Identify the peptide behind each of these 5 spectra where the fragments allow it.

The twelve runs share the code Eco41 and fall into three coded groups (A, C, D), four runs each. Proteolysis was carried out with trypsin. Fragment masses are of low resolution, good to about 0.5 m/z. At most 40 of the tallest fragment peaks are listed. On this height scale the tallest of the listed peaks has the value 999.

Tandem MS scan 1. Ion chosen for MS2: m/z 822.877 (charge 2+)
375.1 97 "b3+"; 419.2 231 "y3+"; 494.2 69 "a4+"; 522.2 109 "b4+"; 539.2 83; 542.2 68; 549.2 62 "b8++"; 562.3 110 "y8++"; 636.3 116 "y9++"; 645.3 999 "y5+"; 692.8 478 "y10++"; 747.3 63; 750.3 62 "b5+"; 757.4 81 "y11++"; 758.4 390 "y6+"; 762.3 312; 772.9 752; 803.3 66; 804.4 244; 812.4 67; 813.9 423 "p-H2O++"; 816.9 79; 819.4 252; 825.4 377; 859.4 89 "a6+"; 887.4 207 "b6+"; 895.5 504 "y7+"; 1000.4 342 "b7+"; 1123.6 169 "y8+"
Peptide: MENFK(+100.02)HLPEPFR
Confidence in the match: 90%
Stretches of unproven order: P10-R12

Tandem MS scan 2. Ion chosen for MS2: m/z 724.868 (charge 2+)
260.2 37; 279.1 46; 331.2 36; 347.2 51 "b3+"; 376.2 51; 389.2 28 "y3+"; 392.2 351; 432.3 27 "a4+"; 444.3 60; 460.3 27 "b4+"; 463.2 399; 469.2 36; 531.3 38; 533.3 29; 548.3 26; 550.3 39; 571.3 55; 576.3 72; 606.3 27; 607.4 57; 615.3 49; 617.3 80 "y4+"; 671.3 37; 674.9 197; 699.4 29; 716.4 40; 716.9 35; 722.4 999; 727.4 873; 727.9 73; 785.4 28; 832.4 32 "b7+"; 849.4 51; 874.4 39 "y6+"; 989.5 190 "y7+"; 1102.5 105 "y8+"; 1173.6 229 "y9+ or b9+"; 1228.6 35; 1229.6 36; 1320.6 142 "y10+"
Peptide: KFAIDQEK(+100.02)LEK
Confidence in the match: 65%
Lower-ranked matches: KFAIDQEKLEK(+100.02) [25%]
The doubt is over which residue is modified.

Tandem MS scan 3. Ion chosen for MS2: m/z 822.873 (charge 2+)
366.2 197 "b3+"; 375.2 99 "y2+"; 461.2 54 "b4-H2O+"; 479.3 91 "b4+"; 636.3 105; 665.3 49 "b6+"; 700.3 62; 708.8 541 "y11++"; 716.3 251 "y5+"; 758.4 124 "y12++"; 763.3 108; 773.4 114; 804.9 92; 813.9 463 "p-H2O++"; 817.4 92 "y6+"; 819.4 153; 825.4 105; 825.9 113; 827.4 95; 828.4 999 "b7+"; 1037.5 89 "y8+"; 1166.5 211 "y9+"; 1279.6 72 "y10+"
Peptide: EVHIEGYTPEDK(+100.02)K
Confidence in the match: 90%
Stretches of unproven order: P9-D11, K12-K13

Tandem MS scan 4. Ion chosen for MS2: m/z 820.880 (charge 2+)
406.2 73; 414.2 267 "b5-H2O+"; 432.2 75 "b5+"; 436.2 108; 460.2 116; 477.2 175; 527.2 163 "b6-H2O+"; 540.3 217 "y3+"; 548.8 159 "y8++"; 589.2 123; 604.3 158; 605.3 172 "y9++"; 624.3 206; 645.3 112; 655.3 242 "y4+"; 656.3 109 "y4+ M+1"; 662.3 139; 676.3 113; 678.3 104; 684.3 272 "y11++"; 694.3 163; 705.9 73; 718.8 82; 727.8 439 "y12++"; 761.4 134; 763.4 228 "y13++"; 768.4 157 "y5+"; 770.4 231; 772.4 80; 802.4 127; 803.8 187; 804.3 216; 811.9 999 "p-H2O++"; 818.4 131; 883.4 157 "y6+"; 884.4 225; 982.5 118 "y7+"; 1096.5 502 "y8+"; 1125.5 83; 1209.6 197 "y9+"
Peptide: DASGTINVDIDHK(+100.02)R
Confidence in the match: 90%
Stretches of unproven order: G4-T5, H12-R14

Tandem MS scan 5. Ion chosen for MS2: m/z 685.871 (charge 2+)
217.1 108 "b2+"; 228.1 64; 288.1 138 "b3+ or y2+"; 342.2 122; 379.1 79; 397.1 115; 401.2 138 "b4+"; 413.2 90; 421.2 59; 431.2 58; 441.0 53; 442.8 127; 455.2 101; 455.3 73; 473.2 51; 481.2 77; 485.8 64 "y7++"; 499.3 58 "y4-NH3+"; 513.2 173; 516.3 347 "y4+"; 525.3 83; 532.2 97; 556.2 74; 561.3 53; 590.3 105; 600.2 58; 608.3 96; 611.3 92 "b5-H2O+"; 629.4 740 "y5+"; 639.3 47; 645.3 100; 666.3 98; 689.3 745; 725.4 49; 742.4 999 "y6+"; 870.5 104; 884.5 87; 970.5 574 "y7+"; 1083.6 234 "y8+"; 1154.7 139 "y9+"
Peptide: SEALK(+100.02)ILNNIR
Confidence in the match: 90%
Stretches of unproven order: S1-E2, N8-R11